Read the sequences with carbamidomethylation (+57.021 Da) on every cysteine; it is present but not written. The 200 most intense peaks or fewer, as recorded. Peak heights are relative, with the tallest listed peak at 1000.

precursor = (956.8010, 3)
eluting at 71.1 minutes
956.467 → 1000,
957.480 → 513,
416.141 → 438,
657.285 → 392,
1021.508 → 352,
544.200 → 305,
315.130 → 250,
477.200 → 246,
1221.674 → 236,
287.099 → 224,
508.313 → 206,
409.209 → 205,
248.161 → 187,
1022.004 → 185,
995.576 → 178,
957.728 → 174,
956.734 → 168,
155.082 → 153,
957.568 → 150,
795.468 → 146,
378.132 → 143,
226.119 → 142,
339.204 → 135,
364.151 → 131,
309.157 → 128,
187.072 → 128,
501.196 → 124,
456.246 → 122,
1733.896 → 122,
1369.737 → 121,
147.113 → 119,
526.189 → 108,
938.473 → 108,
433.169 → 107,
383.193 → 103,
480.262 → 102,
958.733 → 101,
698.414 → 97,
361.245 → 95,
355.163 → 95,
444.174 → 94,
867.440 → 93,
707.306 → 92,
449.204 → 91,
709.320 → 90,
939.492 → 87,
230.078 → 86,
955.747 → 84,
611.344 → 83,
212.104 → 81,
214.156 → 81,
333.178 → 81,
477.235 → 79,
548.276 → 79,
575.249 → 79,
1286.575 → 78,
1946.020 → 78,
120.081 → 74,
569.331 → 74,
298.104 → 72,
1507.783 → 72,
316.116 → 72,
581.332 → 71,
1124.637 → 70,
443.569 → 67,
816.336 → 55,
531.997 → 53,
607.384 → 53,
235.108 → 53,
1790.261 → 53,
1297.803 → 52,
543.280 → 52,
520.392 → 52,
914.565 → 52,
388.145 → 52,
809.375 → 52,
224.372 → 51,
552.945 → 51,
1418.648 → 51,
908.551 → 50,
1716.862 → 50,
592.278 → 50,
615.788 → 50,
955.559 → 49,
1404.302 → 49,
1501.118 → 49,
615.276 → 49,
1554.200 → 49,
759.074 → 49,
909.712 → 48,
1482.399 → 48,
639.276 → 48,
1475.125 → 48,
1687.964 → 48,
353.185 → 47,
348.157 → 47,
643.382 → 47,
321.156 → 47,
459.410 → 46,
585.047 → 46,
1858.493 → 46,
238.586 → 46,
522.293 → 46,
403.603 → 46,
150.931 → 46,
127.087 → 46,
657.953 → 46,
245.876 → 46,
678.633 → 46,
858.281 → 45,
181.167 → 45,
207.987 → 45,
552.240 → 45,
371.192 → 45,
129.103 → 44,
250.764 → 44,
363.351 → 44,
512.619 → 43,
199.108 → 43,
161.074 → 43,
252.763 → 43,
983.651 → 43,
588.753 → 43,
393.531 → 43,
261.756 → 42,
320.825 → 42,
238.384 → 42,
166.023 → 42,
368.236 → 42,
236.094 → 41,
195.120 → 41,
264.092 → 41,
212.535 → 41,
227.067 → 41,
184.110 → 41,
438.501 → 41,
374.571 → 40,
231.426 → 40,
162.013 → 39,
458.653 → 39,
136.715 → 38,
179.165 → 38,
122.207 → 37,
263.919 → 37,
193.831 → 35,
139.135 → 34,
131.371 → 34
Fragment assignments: [(120.081, "imm(F)"), (129.103, "y1-H2O"), (147.113, "y1"), (230.078, "b2"), (248.161, "y2"), (287.099, "b3"), (298.104, "EGE-H2O internal"), (309.157, "PPN internal"), (315.130, "GEQ internal"), (316.116, "EGE internal"), (353.185, "EQL-H2O internal"), (361.245, "y3"), (371.192, "EQL internal"), (388.145, "a4"), (416.141, "b4"), (444.174, "EGEQ internal"), (508.313, "y4"), (526.189, "b5-H2O"), (544.200, "b5"), (607.384, "y5"), (611.344, "y11^2"), (639.276, "b6-H2O"), (657.285, "b6"), (795.468, "y7"), (809.375, "b8-H2O"), (867.440, "y16^2"), (908.551, "y8"), (995.576, "y9"), (1021.508, "b10"), (1124.637, "y10"), (1221.674, "y11"), (1418.648, "b14"), (1507.783, "y14")]
Shortlist: {"[Carbamyl]-GEGEQLLGPPNPEGDNPESITSVFITK": 0.99}
Modified residues: carbamylation on the N-terminus | Elemental formula: C124H194N32O46 | Precursor mass error: -0.5 ppm | Explained intensity: 33% | Bond coverage: 19 of 26 | Taxon: Homo sapiens | Measured neutral mass: 2867.381 Da | Residues whose order the peaks leave open: G1-E2, L7-P10, P12-E13, D15-N16, T21-S22

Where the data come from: Sample source (organism): Homo sapiens. Recorded for this sample: clinical group: histologically normal; time: adult; material: monocytes; extract: basic reversed-phase peptide fractionation; method: basic reversed-phase fractionation, LTQ Orbitrap Elite; fraction: 11. The enzyme used for digestion was trypsin. Peptides were fragmented with HCD.